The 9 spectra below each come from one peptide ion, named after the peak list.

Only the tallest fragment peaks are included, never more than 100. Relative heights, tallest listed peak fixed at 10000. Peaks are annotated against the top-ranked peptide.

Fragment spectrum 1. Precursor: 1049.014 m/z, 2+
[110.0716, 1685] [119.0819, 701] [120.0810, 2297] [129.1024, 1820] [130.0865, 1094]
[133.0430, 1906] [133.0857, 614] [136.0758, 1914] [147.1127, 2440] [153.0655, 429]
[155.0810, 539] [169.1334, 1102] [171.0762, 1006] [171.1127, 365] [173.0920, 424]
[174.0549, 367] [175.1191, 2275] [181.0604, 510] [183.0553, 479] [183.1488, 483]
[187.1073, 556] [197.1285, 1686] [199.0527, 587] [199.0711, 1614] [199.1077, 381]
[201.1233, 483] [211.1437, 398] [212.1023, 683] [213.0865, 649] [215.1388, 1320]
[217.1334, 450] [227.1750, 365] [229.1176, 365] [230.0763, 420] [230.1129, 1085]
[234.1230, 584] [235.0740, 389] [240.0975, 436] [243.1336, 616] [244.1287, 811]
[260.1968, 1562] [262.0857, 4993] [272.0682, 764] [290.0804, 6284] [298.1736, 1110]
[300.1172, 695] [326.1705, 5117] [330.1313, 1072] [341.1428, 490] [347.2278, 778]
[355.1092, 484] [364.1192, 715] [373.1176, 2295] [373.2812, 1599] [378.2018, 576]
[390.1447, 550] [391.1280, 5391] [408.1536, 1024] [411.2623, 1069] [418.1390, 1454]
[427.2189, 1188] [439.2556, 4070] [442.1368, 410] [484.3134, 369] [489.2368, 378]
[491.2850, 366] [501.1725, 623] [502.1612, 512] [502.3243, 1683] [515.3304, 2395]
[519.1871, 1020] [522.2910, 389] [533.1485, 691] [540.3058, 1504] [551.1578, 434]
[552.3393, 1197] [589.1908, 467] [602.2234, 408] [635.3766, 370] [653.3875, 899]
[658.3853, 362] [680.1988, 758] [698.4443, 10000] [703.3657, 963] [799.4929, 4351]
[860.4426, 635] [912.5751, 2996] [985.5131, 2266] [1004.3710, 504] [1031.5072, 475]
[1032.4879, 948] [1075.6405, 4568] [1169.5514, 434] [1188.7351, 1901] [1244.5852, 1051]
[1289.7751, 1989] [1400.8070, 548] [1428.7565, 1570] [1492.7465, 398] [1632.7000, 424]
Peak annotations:
  698.4443 y6
  290.0804 b2
  391.1280 b3
  326.1705 PVE internal
  262.0857 a2
  1075.6405 y9
  799.4929 y7
  439.2556 PVEI internal
  912.5751 y8
  147.1127 y1
  373.1176 b3-H2O
  1289.7751 y11
  136.0758 Imm-Y
  133.0430 a1
  129.1024 y1-H2O
  197.1285 PV internal
  502.3243 y4
  373.2812 y3
  260.1968 y2
  418.1390 C(+57.02)EQ internal
  215.1388 TL internal
  552.3393 PVEIL internal
  427.2189 TPVE internal
  298.1736 TPV internal
  169.1334 PV-CO internal
  130.0865 y1-NH3
  230.1129 QT internal
  411.2623 LTPV internal
  519.1871 TC(+57.02)EQ internal
  272.0682 b2-H2O
  680.1988 b5
  533.1485 b4-H2O
  212.1023 QT-H2O internal
  243.1336 EI internal
  378.2018 TLY internal
  1400.8070 y12-NH3
  201.1233 VE-CO internal
  551.1578 b4
  199.1077 TP internal
  484.3134 y4-H2O
  491.2850 TLYL internal
  227.1750 IL internal
  171.1127 TP-CO internal
  229.1176 VE internal
Hits:
- C(+57.02)ETC(+57.02)EQTLYLTPVEILK (very strong)
Modified residues: carbamidomethylation on C1 and carbamidomethylation on C4
Chemical formula: C91H149N21O31S2
Bond coverage: 13 of 16
Measured neutral mass: 2096.013 Da

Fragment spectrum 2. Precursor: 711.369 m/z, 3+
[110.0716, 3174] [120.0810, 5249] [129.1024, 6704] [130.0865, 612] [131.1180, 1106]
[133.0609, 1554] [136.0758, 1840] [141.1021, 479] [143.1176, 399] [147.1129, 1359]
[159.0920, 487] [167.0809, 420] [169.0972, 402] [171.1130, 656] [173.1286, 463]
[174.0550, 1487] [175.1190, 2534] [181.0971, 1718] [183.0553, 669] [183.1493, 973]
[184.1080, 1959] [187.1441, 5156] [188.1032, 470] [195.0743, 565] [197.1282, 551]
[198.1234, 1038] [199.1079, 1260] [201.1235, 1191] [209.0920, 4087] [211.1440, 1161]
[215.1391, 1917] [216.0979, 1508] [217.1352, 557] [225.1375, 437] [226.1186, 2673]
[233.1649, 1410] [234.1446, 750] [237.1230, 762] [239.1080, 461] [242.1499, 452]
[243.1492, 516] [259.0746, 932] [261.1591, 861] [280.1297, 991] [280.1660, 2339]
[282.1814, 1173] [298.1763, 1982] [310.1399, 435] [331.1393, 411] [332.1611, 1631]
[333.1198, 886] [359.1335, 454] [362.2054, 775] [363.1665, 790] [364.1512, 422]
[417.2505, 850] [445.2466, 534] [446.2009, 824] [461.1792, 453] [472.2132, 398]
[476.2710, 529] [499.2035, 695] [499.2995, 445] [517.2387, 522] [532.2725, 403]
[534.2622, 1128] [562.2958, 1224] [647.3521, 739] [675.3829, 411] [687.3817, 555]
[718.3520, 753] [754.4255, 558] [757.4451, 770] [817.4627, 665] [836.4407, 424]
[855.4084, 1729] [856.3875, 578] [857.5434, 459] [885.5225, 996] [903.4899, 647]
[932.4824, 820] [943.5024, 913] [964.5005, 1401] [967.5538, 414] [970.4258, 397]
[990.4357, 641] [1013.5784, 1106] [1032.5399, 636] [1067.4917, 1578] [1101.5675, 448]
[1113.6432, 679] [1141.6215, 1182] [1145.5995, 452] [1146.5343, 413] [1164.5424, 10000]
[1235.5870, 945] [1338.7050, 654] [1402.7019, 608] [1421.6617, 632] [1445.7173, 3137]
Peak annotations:
  1164.5424 y9
  120.0810 Imm-F
  110.0716 Imm-H
  1445.7173 y12
  226.1186 b2-NH3
  175.1190 y1
  280.1660 PTV-H2O internal
  298.1763 PTV internal
  855.4084 y6
  1067.4917 y8
  282.1814 PLA internal
  1235.5870 y10
  718.3520 y5
  687.3817 b6
  445.2466 PTVF internal
  476.2710 b9-NH3++
  159.0920 Imm-W
  225.1375 b2-H2O
  310.1399 PPD internal
  1146.5343 y9-H2O
  532.2725 y4
Hits:
- NKPTVFPLAPPDHWEIDR (very strong)
Modified residues: none
Chemical formula: C99H146N26O27
Bond coverage: 8 of 17
Protein match: Tyrosine-protein kinase (LOC118275722, A0A9R0DEI7)
Species: Spodoptera frugiperda
Measured neutral mass: 2131.085 Da

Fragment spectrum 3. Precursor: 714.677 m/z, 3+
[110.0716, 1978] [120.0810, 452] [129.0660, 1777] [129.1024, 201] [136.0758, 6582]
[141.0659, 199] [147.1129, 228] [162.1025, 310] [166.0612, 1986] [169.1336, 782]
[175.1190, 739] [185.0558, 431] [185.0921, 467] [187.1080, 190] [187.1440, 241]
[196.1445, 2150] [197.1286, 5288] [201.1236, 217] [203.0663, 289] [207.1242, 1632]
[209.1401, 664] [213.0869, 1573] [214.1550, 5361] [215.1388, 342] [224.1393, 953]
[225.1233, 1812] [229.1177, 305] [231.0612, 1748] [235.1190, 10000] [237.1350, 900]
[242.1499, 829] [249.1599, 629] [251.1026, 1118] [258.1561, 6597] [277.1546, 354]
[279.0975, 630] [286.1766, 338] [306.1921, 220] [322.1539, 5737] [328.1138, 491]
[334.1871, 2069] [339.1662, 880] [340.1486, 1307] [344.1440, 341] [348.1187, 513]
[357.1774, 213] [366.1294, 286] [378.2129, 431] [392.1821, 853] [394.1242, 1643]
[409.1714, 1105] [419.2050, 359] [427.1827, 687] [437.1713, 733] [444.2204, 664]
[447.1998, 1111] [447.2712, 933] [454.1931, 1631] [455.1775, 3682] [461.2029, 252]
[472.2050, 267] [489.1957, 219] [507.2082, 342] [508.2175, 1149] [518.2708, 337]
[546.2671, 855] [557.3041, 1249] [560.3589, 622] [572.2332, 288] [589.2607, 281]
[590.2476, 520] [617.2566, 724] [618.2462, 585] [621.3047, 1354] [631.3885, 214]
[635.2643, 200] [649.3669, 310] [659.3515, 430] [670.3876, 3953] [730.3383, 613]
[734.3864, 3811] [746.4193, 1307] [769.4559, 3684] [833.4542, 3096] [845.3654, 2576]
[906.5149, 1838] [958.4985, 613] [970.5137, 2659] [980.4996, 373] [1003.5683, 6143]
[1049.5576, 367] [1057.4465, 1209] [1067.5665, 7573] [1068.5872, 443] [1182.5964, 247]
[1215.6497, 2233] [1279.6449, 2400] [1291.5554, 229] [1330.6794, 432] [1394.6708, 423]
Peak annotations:
  235.1190 PH internal
  1067.5665 y9
  258.1561 y2-CH4SO
  136.0758 Imm-Y
  1003.5683 y9-CH4SO
  322.1539 y2
  214.1550 a2
  670.3876 y6-CH4SO
  734.3864 y6
  769.4559 y7-CH4SO
  455.1775 b4-NH3
  833.4542 y7
  970.5137 y8
  845.3654 b7-H2O
  1279.6449 y11
  1215.6497 y11-CH4SO
  334.1871 PHV internal
  110.0716 Imm-H
  906.5149 y8-CH4SO
  225.1233 b2-NH3
  231.0612 DD internal
  394.1242 DDY internal
  207.1242 PH-CO internal
  454.1931 b4-H2O
  213.0869 DP internal
  621.3047 y5
  340.1486 b3-NH3
  557.3041 y5-CH4SO
  1057.4465 b9-H2O
  508.2175 y4
  251.1026 DY-CO internal
  447.1998 PDPH internal
  224.1393 b2-H2O
  447.2712 PHVL internal
  237.1350 HV internal
  339.1662 b3-H2O
  546.2671 PDPHV internal
  392.1821 DYL internal
  242.1499 b2
  175.1190 y1
  617.2566 b5-H2O
  209.1401 HV-CO internal
  444.2204 y4-CH4SO
  279.0975 DY internal
  249.1599 YL-CO internal
  560.3589 PHVLL internal
  730.3383 b6-H2O
  618.2462 b5-NH3
  328.1138 DPD internal
  185.0921 DP-CO internal
  1068.5872 y9 13C
  1330.6794 y12-CH4SO
  659.3515 PDPHVL internal
  1394.6708 y12
  1049.5576 y9-H2O
  277.1546 YL internal
  507.2082 IDDY internal
  344.1440 IDD internal
  229.1177 ID internal
  203.0663 DD-CO internal
  472.2050 b4
  1182.5964 y10
  1291.5554 b11-H2O
  201.1236 ID-CO internal
  631.3885 PHVLLA internal
  357.1774 b3
  635.2643 b5
Hits:
- QIDDYLDPDPHVLLADM(+15.99)R (very strong)
Modified residues: oxidation on M17
Chemical formula: C93H144N24O32S
Bond coverage: 15 of 17
Measured neutral mass: 2141.009 Da

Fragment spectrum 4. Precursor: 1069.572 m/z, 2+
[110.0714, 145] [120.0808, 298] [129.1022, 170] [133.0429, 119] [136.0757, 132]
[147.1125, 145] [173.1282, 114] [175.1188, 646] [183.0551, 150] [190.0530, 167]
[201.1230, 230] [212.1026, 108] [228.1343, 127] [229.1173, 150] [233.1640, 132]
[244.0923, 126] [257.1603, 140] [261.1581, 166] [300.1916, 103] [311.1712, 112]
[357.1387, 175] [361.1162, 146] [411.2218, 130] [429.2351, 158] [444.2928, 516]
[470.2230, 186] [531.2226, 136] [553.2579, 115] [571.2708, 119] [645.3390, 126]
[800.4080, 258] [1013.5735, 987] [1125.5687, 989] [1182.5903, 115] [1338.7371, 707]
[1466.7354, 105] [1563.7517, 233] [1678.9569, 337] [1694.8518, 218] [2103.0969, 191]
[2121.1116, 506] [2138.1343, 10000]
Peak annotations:
  2138.1343 precursor
  1125.5687 b10
  1013.5735 y9
  1338.7371 y12
  175.1188 y1
  444.2928 y4
  1678.9569 y15
  800.4080 b7
  1694.8518 b15
  361.1162 C(+57.02)EA internal
  257.1603 y2-NH3
  531.2226 b5
  133.0429 Imm-C(cam)
  1466.7354 b13
Hits:
- GIC(+57.02)EAIRPLDNLNVEGLVR (strong)
Modified residues: carbamidomethylation on C3
Chemical formula: C91H156N28O29S
Bond coverage: 7 of 18
Measured neutral mass: 2137.129 Da

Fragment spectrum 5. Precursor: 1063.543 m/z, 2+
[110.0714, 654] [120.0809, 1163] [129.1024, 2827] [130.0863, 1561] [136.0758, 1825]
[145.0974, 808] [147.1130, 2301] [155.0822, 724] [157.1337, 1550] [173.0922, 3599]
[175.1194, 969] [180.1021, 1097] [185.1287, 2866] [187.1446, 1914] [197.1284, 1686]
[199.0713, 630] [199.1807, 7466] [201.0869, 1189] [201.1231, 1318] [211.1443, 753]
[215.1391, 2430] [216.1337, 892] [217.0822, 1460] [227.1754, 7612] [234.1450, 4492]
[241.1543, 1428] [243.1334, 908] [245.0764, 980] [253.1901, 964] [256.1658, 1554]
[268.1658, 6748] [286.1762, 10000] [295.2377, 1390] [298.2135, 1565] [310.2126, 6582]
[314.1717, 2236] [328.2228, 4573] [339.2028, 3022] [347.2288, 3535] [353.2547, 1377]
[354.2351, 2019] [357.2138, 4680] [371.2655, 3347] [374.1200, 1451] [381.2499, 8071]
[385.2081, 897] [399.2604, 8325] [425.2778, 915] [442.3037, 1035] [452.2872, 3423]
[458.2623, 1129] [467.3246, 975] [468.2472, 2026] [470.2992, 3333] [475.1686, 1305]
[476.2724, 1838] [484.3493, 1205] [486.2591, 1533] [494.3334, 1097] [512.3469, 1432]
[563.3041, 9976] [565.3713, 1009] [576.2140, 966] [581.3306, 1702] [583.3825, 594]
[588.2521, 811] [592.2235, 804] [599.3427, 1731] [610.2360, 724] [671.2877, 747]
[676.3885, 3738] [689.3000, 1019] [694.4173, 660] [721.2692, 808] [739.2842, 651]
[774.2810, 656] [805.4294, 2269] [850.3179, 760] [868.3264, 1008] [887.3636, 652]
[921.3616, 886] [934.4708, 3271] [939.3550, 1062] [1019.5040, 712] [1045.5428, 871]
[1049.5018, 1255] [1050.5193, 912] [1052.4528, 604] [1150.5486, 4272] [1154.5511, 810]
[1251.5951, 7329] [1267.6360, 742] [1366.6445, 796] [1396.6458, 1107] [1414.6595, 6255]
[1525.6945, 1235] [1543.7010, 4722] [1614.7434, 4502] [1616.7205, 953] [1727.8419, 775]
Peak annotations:
  286.1762 LTA internal
  563.3041 y5
  399.2604 b4
  381.2499 b4-H2O
  227.1754 b2
  199.1807 a2
  1251.5951 y11
  268.1658 LTA-H2O internal
  310.2126 b3-H2O
  1414.6595 y12
  1543.7010 y13
  357.2138 TALA internal
  328.2228 b3
  1614.7434 y14
  234.1450 y2
  1150.5486 y10
  676.3885 y6
  173.0922 TA internal
  347.2288 y3
  371.2655 a4
  934.4708 y8
  185.1287 AL internal
  129.1024 y1-H2O
  215.1391 LT internal
  147.1130 y1
  805.4294 y7
  314.1717 LAE internal
  187.1446 LT-CO internal
  476.2724 y4
  136.0758 Imm-Y
  197.1284 LT-H2O internal
  130.0863 y1-NH3
  256.1658 ALA internal
  157.1337 AL-CO internal
  217.0822 TD internal
  374.1200 DEE internal
  512.3469 b5
  201.1231 IS internal
  475.1686 TDEE internal
  1049.5018 y9
  1525.6945 y13-H2O
  484.3493 a5
  201.0869 AE internal
  458.2623 y4-H2O
  1396.6458 y12-H2O
  494.3334 b5-H2O
  565.3713 b6-H2O
  245.0764 DE internal
  1050.5193 y9 13C
  243.1334 EI internal
  385.2081 ALAE internal
  216.1337 y2-H2O
  145.0974 TA-CO internal
  155.0822 TA-H2O internal
  694.4173 b7-H2O
  199.0713 TD-H2O internal
  583.3825 b6
Hits:
- ILTALAEYTTDEEISELSK (very strong)
Modified residues: none
Chemical formula: C93H152N20O36
Bond coverage: 17 of 18
Measured neutral mass: 2125.071 Da

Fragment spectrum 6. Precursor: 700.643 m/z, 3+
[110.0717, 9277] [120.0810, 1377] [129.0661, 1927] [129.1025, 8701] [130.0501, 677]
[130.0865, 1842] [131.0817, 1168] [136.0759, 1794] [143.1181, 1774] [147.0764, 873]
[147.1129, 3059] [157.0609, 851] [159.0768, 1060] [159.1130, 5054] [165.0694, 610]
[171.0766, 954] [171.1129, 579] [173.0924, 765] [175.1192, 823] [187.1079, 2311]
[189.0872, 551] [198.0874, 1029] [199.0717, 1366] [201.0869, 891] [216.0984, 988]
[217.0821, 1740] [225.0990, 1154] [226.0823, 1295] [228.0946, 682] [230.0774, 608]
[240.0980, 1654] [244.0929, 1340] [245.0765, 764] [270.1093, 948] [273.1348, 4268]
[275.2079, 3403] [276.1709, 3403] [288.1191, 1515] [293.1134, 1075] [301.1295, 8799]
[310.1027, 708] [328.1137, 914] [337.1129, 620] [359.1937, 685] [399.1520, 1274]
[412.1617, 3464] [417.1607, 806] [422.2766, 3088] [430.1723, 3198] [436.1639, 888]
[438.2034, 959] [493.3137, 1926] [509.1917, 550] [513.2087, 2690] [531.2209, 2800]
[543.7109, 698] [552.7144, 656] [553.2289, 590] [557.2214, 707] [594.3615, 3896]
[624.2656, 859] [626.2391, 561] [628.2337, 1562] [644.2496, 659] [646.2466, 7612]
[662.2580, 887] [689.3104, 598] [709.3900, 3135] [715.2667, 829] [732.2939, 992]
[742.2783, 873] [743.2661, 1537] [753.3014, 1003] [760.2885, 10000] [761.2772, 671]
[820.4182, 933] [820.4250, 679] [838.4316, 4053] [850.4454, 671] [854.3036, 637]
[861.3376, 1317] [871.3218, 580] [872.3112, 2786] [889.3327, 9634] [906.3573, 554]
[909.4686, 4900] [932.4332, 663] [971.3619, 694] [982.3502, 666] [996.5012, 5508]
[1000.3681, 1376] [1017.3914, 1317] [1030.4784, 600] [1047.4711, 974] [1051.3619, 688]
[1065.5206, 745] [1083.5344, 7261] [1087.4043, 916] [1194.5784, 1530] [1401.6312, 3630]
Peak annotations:
  760.2885 b6
  889.3327 b7
  110.0717 Imm-H
  301.1295 b2
  129.1025 y1-H2O
  646.2466 b5
  1083.5344 y10
  996.5012 y9
  909.4686 y8
  273.1348 a2
  838.4316 y7
  594.3615 y5
  412.1617 b3-H2O
  275.2079 y2
  276.1709 FK internal
  430.1723 b3
  709.3900 y6
  422.2766 y3
  147.1129 y1
  531.2209 b4
  872.3112 b7-NH3
  513.2087 b4-H2O
  493.3137 y4
  130.0865 y1-NH3
  136.0759 Imm-Y
  217.0821 TD internal
  628.2337 b5-H2O
  743.2661 b6-NH3
  288.1191 SAE internal
  120.0810 Imm-F
  1000.3681 b8-NH3
  199.0717 TD-H2O internal
  244.0929 NE internal
  861.3376 a7
  1017.3914 b8
  226.0823 NE-H2O internal
  131.0817 SA-CO internal
  293.1134 YE internal
  159.0768 SA internal
  198.0874 QS-H2O internal
  732.2939 a6
  216.0984 QS internal
  270.1093 SAE-H2O internal
  820.4182 y7-H2O
  1087.4043 b9-NH3
  201.0869 AE internal
  436.1639 b7-H2O++
  742.2783 b6-H2O
  417.1607 AEDT internal
  173.0924 TA internal
  245.0765 ED internal
  1065.5206 y10-H2O
  543.7109 b9-H2O++
  552.7144 b9++
  230.0774 DN internal
  871.3218 b7-H2O
  189.0872 TD-CO internal
  509.1917 YETD internal
Hits:
- HYETDNEQSSAEDTAFKK (very strong)
Modified residues: none
Chemical formula: C88H130N24O36
Bond coverage: 16 of 17
Protein match: 26S proteasome non-ATPase regulatory subunit 2 (LOC118269022, A0A2H1VIA1)
Species: Spodoptera frugiperda
Measured neutral mass: 2098.907 Da

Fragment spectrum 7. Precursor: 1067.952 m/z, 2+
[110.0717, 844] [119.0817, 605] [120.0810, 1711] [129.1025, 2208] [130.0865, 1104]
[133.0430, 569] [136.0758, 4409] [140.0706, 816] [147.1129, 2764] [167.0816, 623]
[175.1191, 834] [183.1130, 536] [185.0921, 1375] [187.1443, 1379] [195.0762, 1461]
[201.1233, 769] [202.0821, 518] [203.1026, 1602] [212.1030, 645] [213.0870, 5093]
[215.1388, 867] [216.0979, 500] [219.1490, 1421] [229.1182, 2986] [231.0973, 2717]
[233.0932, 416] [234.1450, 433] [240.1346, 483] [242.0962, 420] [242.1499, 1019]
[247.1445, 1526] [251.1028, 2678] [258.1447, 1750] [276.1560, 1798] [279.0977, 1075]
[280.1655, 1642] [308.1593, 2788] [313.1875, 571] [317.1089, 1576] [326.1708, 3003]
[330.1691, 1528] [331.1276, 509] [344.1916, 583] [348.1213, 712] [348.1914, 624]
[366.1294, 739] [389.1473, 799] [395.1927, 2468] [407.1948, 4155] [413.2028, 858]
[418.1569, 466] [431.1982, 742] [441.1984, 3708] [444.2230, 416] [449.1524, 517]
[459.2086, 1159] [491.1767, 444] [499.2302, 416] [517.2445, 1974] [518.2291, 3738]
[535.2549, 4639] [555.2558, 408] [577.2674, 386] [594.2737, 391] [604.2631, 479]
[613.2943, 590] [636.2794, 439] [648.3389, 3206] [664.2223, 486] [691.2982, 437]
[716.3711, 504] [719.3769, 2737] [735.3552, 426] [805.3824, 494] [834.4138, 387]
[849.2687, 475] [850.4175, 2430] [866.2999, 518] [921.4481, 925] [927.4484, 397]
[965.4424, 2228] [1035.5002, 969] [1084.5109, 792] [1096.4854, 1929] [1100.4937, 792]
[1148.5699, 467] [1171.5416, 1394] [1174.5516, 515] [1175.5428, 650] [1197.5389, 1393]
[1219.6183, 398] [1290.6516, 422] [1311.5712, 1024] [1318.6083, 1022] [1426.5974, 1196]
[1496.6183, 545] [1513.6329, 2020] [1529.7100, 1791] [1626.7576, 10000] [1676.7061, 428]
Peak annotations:
  213.0870 b2-H2O
  535.2549 y4
  136.0758 Imm-Y
  407.1948 y3
  518.2291 y4-NH3
  441.1984 b4-H2O
  648.3389 y5
  326.1708 b3-H2O
  229.1182 LD internal
  147.1129 y1
  719.3769 y6
  231.0973 b2
  251.1028 YS internal
  850.4175 y7
  965.4424 y8
  129.1025 y1-H2O
  1513.6329 y13
  517.2445 y4-H2O
  1096.4854 y9
  276.1560 y2
  258.1447 y2-H2O
  203.1026 a2
  317.1089 SDN internal
  330.1691 TLD internal
  1197.5389 y10
  187.1443 TL-CO internal
  1426.5974 y12
  459.2086 b4
  130.0865 y1-NH3
  279.0977 DY internal
  1311.5712 y11
  242.1499 IQ internal
  215.1388 TL internal
  389.1473 QME internal
  201.1233 LD-CO internal
  431.1982 DMAI internal
  366.1294 DYS internal
  348.1213 TMD internal
  313.1875 AIQ internal
  1496.6183 y13-NH3
  449.1524 MDMA internal
  331.1276 DNT internal
  216.0979 NT internal
  604.2631 b5-H2O
  418.1569 SDNT internal
  691.2982 b6-H2O
  1676.7061 y14
  444.2230 MAIQ internal
  233.0932 TM internal
Hits:
- ETLDYSDNTMDMAIQMEK (very strong)
Modified residues: none
Chemical formula: C87H139N21O35S3
Bond coverage: 15 of 17
Measured neutral mass: 2133.889 Da

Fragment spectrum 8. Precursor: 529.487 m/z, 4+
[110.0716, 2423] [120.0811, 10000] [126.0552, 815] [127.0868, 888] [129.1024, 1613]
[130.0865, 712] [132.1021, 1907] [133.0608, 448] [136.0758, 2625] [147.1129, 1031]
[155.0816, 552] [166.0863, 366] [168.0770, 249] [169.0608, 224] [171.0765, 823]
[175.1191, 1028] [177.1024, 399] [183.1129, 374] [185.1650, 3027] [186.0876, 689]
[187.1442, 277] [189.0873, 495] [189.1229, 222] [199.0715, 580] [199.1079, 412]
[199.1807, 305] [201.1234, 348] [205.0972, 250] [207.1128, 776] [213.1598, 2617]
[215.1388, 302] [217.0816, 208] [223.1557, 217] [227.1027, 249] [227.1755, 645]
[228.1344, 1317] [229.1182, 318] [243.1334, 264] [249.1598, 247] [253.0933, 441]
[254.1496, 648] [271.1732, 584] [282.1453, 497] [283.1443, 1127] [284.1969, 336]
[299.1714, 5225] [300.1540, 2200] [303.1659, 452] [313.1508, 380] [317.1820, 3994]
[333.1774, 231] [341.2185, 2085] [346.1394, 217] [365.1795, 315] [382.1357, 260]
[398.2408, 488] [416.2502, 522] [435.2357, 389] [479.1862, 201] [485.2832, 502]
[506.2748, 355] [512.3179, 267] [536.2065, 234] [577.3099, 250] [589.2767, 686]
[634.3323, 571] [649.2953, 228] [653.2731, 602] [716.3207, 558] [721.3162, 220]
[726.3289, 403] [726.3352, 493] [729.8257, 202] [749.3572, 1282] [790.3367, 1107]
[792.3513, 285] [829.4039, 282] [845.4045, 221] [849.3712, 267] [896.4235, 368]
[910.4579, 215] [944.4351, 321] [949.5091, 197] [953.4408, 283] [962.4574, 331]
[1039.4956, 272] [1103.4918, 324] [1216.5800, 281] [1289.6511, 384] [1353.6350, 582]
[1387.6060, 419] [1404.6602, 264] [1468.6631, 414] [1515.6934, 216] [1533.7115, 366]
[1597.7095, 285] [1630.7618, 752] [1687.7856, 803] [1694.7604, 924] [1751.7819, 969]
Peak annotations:
  120.0811 Imm-F
  110.0716 Imm-H
  129.1024 y1-H2O
  790.3367 y6
  147.1129 y1
  1751.7819 y15
  1694.7604 y14
  1687.7856 y15-CH4SO
  1630.7618 y14-CH4SO
  130.0865 y1-NH3
  589.2767 y5-CH4SO
  653.2731 y5
  1353.6350 y11
  199.0715 b2-H2O
  189.0873 a2
  726.3352 y6-CH4SO
  1468.6631 y12
  726.3289 y12-NH3++
  1289.6511 y11-CH4SO
  1533.7115 y13-CH4SO
  1103.4918 y9
  1597.7095 y13
  1216.5800 y10
  1039.4956 y9-CH4SO
  1404.6602 y12-CH4SO
  382.1357 EDH internal
  721.3162 PEDHIE internal
  346.1394 b3-H2O
  910.4579 y8-CH4SO
  217.0816 b2
  479.1862 PEDH internal
Hits:
- ESFGPEDHIEALHC(+57.02)QAM(+15.99)K (very strong)
Modified residues: carbamidomethylation on C14 and oxidation on M17
Chemical formula: C89H135N25O31S2
Bond coverage: 11 of 17
Measured neutral mass: 2113.919 Da

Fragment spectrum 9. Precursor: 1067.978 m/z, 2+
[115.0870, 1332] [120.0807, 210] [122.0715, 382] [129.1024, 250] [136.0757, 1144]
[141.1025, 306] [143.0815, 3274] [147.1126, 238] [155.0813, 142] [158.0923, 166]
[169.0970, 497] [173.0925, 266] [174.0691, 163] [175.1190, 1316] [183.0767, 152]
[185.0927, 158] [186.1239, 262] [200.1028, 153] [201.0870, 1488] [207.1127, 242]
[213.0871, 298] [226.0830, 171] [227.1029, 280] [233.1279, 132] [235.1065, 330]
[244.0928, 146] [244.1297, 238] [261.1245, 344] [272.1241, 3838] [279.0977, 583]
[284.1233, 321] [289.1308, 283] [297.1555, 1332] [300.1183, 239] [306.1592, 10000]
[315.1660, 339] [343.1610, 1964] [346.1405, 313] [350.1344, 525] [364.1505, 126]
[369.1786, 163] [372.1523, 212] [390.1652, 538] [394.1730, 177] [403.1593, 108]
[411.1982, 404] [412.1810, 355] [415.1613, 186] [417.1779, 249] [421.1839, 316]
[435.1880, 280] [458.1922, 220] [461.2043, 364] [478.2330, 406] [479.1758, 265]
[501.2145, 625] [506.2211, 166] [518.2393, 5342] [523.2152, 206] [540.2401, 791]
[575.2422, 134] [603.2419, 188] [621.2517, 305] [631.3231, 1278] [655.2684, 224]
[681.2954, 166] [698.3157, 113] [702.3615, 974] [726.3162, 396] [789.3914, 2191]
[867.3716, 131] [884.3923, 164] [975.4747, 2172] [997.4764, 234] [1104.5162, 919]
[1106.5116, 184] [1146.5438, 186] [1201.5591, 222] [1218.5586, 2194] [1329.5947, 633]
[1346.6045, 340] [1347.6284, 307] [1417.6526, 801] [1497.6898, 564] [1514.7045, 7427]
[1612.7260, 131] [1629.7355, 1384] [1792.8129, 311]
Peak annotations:
  306.1592 y2
  1514.7045 y13
  518.2393 y4
  272.1241 b3
  143.0815 b2
  1218.5586 y10
  789.3914 y7
  975.4747 y8
  343.1610 b4
  201.0870 AE internal
  1629.7355 y14
  115.0870 a2
  297.1555 PAQ internal
  175.1190 y1
  631.3231 y5
  136.0757 Imm-Y
  702.3615 y6
  1104.5162 y9
  1417.6526 y12
  540.2401 PAQNE internal
  1329.5947 y11-NH3
  501.2145 y4-NH3
  279.0977 YD internal
  1497.6898 y13-NH3
  350.1344 AYD internal
  169.0970 PA internal
  478.2330 a5
  411.1982 PAQN internal
  726.3162 PAQNEW internal
  412.1810 DPAQ internal
  315.1660 a4
  235.1065 AY internal
  284.1233 DPA internal
  421.1839 y3
  346.1405 EAY-H2O internal
  141.1025 PA-CO internal
  621.2517 b6
  213.0871 DP internal
  289.1308 y2-NH3
  435.1880 AEAY internal
  173.0925 AE-CO internal
  479.1758 EAYD internal
  207.1127 AY-CO internal
  244.1297 a3
  372.1523 QNE internal
  603.2419 b6-H2O
  226.0830 NE-H2O internal
  506.2211 b5
  158.0923 y1-NH3
  185.0927 DP-CO internal
  200.1028 AQ internal
  183.0767 AE-H2O internal
  244.0928 NE internal
  364.1505 EAY internal
  403.1593 EWS internal
Hits:
- AAEAYDPAQNEWSALPDMR (very strong)
Modified residues: none
Chemical formula: C92H135N25O32S
Bond coverage: 16 of 18
Measured neutral mass: 2133.941 Da

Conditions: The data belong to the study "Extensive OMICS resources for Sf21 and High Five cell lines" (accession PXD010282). The study covers Spodoptera frugiperda and Trichoplusia ni. The digestion used trypsin. Peaks come from MaxQuant's processed lists, in which most multiply charged fragments are given as 1+.